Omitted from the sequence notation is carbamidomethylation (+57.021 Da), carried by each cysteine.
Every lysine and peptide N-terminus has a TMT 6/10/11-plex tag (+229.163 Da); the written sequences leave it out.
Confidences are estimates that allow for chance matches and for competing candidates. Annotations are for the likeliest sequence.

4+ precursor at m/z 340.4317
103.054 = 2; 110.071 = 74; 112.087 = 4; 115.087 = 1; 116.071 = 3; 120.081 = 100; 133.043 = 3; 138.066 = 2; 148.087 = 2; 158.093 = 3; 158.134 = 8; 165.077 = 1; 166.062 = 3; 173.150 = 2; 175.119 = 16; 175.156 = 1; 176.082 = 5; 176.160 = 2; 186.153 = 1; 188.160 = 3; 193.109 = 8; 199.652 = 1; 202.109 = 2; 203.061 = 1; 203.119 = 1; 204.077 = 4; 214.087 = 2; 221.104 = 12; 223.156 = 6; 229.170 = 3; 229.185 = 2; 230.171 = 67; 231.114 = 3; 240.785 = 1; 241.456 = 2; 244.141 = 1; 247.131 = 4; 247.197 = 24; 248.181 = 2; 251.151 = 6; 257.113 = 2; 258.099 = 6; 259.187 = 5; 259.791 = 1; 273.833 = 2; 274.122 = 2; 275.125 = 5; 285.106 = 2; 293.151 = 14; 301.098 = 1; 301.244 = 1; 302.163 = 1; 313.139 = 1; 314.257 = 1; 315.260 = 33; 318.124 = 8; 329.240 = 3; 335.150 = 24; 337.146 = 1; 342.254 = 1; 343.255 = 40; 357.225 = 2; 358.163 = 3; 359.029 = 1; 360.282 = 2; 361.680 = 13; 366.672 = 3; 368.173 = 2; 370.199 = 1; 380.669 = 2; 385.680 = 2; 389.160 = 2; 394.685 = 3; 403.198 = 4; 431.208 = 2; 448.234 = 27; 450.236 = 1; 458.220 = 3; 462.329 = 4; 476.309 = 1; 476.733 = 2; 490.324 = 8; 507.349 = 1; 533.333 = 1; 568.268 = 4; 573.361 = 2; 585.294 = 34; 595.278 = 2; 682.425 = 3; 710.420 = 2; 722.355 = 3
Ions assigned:
* 175.12 = y1 +R
* 335.15 = y2 +C
* 448.23 = y3 +L
* 585.29 = y4 +H
* 293.15 = y4^2
* 722.36 = y5 +H
* 361.68 = y5^2
* 241.46 = y5^3
* 343.26 = b1 +I
* 490.32 = b2 +F
* 158.09 = y1-17
* 318.12 = y2-17
* 431.21 = y3-17
* 568.27 = y4-17
* 573.36 = b3-64
* 710.42 = b4-64
* 315.26 = a1
* 462.33 = a2
* 223.16 = internal-HL-28
* 247.13 = internal-HH-28
* 251.15 = internal-HL
* 274.12 = internal-LC
* 275.13 = internal-HH
* 110.07 = imm H
* 112.09 = imm R-17
* 120.08 = imm F
* 133.04 = imm C(cam)
* 230.17 = cleaved tag
Best candidate: IFM[+15.9949]HHLCR (prob. 0.99)
Chemical formula: C57[13C]4H96N17[15N]O13S2; Error: +2.0 ppm; Intensity explained: 74%; Source protein: Myb-binding protein 1A (Mybbp1a, Q7TPV4); Residues: 878-885; Species: Mus musculus; Measured neutral mass: 1357.698 Da

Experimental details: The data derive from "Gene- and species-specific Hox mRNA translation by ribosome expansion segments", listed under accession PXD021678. The sample material stems from Mus musculus. The study asks how a stem-loop in the 5' UTR of mouse Hoxa9 mRNA recruits ribosomes through rRNA expansion segment ES9S. RNA-protein complexes were pulled down with 4xS1m-aptamer fusion RNAs (Hoxa9 elements P3 and P4 in C3H/10T1/2 cell lysate; Hoxa9 IRES180 and an unrelated viral IRES in E11.5 embryo lysate) against an aptamer-only control, and quantified by TMT 6plex. Sample conditions: strain: C3H/10T1/2; material: cell lysate; extract: 4xS1m aptamer RNA pulldown, RNase A eluate. Enzyme used for proteolysis: trypsin. Run on LTQ Orbitrap Elite, fragmented with HCD.